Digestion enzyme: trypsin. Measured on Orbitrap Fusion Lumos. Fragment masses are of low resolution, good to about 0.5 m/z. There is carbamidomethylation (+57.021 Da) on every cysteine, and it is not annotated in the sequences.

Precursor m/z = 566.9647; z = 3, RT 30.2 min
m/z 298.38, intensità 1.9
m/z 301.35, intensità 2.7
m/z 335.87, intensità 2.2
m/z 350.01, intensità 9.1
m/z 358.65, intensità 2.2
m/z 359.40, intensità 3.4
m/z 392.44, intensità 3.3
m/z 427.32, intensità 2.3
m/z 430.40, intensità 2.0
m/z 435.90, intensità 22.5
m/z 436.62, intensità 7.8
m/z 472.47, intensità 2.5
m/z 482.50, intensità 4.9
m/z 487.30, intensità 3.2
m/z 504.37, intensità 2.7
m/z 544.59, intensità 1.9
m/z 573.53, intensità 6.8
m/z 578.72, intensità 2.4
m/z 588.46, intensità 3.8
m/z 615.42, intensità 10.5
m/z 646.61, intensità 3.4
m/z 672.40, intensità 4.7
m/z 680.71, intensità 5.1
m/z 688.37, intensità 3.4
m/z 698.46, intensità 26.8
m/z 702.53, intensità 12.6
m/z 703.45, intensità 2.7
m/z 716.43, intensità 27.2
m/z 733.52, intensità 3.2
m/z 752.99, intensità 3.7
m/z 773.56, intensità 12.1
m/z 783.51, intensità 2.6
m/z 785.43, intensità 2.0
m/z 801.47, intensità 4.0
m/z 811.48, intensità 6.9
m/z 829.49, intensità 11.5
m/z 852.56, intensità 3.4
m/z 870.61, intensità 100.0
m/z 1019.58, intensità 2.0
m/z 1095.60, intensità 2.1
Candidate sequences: {"HYEGQTIPAETIALR": "99%"}
Formula: C75H119N21O24; Calculated monoisotopic mass: 1697.8737 Da; Precursor mass error: -0.8 ppm; Cleavages seen: 11 of 14; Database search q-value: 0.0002; Residues whose order the peaks leave open: H1-Y2, A13-R15
Peak identities:
359.40  y3+
472.47  y4+
573.53  y5+
702.53  y6+
773.56  y7+
870.61  y8+
435.90  y8++
301.35  b2+
430.40  b3+
487.30  b4+
615.42  b5+
716.43  b6+
829.49  b7+
852.56  y8-H2O+
350.01  b6-H2O++
811.48  b7-H2O+
688.37  a6+
703.45  y6+ isotope